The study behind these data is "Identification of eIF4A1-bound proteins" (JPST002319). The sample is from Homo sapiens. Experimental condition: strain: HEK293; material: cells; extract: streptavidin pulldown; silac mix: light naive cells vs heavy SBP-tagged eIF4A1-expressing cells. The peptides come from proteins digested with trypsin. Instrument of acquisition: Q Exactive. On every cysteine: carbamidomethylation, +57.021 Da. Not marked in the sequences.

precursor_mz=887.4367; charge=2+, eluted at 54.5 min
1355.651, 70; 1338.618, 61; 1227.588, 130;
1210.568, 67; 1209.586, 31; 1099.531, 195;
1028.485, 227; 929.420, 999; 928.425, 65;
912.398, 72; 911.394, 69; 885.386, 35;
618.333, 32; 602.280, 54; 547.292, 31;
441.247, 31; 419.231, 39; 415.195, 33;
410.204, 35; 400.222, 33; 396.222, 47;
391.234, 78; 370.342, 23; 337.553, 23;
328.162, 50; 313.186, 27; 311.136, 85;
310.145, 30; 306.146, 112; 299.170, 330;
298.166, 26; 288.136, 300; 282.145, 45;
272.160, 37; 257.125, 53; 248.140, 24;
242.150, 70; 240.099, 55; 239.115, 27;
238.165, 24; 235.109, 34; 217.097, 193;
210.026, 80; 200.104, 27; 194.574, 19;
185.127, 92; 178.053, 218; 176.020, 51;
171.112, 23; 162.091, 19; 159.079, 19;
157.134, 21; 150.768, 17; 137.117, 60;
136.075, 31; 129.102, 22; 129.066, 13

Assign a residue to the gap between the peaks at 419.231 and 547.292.
The gap comes to 128.061. The residue that fits is glutamine (Q), residue mass 128.059.

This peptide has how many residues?
16 residues.

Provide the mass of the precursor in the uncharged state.
From (m/z − 1.00728) × 2 we get 1772.859 Da.

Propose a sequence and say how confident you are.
{"FSALQQAVPTESTDNR(+10.01)": 0.99}

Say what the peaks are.
ion	m/z
y1	185.127
y2	299.170
y5	602.280
y8	929.420
y9	1028.485
y10	1099.531
y11	1227.588
y12	1355.651
b2	235.109
b3	306.146
b4	419.231
b5	547.292
y2-17	282.145
y8-17	912.398
y11-18	1209.586
y11-17	1210.568
y12-17	1338.618
b2-18	217.097
b3-18	288.136
a4	391.234
int. AV	171.112
int. QA	200.104
int. LQ	242.150
int. QQ	257.125
int. SAL	272.160
int. ALQ	313.186
int. QQA	328.162
int. QAVP	396.222
int. SALQ	400.222
int. ALQQ	441.247

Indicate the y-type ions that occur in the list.
y1, y2, y5, y8, y9, y10, y11 and y12.